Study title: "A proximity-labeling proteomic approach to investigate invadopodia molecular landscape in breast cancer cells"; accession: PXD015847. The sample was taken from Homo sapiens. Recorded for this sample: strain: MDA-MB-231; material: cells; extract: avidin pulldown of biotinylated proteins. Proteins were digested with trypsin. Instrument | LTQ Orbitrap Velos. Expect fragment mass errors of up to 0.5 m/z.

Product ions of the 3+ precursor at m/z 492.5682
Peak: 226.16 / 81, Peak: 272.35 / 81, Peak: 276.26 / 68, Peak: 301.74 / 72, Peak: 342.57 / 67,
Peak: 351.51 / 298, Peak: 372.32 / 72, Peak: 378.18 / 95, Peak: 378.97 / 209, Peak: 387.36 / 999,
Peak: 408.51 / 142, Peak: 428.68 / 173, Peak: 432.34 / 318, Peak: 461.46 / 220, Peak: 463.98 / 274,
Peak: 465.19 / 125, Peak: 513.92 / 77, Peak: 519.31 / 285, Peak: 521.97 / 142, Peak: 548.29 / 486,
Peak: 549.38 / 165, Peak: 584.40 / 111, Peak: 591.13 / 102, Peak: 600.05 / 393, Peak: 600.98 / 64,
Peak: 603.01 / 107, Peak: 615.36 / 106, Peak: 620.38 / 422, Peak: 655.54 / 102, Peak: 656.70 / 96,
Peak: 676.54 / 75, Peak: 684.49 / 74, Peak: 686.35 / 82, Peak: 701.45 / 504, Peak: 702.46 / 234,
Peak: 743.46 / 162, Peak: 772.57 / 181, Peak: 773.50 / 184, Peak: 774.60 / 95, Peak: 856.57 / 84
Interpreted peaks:
mz,ion
272.35,y2 +PR
432.34,y3 +C(cam)
519.31,y4 +S
620.38,y5 +T
615.36,b6
686.35,b7 +A
743.46,b8 +G
372.32,b8²⁺
856.57,b9 +L
428.68,b9²⁺
603.01,b12²⁺ +TSC(cam)
226.16,b2-H2O
513.92,b11-H2O²⁺
Best match: KDADANAGLTSC(cam)PR (99%)
PTMs: carbamidomethylation on C12; Formula: C58H98N20O23S; Calculated monoisotopic mass: 1474.6834 Da; Error: -0.5 ppm; Explained intensity: 27%; Cleavages seen: 7 of 13